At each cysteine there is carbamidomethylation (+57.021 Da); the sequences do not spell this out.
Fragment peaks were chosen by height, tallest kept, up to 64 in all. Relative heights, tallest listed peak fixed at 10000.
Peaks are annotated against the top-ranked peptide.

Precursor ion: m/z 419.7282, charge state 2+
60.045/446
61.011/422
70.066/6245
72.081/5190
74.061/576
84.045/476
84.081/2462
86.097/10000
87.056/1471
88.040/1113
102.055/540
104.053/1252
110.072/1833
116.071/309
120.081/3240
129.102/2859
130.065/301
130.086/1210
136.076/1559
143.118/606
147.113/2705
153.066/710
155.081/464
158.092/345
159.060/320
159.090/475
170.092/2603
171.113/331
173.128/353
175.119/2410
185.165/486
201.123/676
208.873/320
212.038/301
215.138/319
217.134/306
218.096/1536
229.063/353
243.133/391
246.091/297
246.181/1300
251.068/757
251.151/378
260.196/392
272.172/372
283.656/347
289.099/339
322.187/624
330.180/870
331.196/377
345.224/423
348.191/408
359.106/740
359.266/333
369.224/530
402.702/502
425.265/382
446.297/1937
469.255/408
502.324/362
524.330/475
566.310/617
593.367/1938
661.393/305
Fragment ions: {"imm. S": 60.05, "imm. V": 72.08, "imm. K-NH3": 84.08, "imm. L/I": 86.10, "a1": 87.06, "imm. M": 104.05, "imm. F": 120.08, "y1-H2O": 129.10, "y1-NH3": 130.09, "y1": 147.11, "int(SL-CO)": 173.13, "int(SL)": 201.12, "y4-NH3 2+": 215.14, "a2": 218.10, "b2-NH3": 229.06, "b2": 246.09, "y2": 246.18, "int(FSL-H2O)": 330.18, "int(FSL)": 348.19, "y3": 359.27, "y4": 446.30, "y5": 593.37}
Interpretation: NMFSLVK (0.99)
PTMs: none; Formula: C38H63N9O10S; Monoisotopic mass: 837.4419 Da; Error: -0.0 ppm; Bonds covered: 5 of 6; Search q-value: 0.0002

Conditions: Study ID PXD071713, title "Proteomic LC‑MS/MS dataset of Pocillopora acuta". Source species: Pocillopora acuta. Sample conditions: material: whole larvae (pool of 10); time: planula larva. Proteolysis was carried out with trypsin. Instrument used: Q Exactive HF. Fragmentation used: HCD.